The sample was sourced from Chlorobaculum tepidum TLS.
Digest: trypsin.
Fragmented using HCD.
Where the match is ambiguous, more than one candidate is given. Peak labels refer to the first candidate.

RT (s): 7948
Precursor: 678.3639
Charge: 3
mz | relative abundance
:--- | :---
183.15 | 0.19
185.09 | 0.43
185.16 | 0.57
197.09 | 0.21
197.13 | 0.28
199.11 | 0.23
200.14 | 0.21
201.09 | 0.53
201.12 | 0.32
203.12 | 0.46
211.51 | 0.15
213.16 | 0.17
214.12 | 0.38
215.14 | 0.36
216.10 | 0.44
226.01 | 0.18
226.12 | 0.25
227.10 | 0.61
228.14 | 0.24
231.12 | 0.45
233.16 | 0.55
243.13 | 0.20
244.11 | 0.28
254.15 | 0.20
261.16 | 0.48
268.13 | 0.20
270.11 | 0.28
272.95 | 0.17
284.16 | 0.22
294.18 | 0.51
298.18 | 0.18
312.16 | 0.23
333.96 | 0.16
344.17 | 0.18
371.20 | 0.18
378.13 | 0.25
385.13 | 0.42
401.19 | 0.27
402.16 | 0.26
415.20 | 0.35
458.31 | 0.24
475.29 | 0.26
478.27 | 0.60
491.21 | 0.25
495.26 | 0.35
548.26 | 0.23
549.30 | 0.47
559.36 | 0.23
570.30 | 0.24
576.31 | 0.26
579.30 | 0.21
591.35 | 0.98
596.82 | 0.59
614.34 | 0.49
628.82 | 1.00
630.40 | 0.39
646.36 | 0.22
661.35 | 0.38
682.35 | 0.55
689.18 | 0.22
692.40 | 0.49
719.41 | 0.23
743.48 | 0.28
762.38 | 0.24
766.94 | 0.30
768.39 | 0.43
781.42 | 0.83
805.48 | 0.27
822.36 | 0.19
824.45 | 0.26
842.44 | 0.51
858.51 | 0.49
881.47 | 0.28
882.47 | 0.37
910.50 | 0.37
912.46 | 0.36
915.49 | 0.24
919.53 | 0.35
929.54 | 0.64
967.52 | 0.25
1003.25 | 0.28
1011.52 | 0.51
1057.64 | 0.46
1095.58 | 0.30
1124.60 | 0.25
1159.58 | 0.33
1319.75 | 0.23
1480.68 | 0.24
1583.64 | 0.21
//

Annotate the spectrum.
591.35 [y5]; 781.42 [b7]; 682.35 [b6]; 294.18 [y2]; 692.40 [y6]; 912.46 [b8]; 919.53 [y8]; 805.48 [y7]; 226.12 [b2-NH3]; 371.20 [b3]

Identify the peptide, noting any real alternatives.
KNQPDVVMTTNITPSIFK
Certainty: confident, 99%
Other candidates: none

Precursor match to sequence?
Since the calculated m/z is 678.3627, the error works out to +1.7 ppm.

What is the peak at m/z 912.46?
At m/z 912.46 the ion is b8, which denotes the first 8 residues (KNQPDVVM), charge 1+.

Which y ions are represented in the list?
y2, y5, y6, y7 and y8.

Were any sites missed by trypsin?
Missed sites: 1, after K1.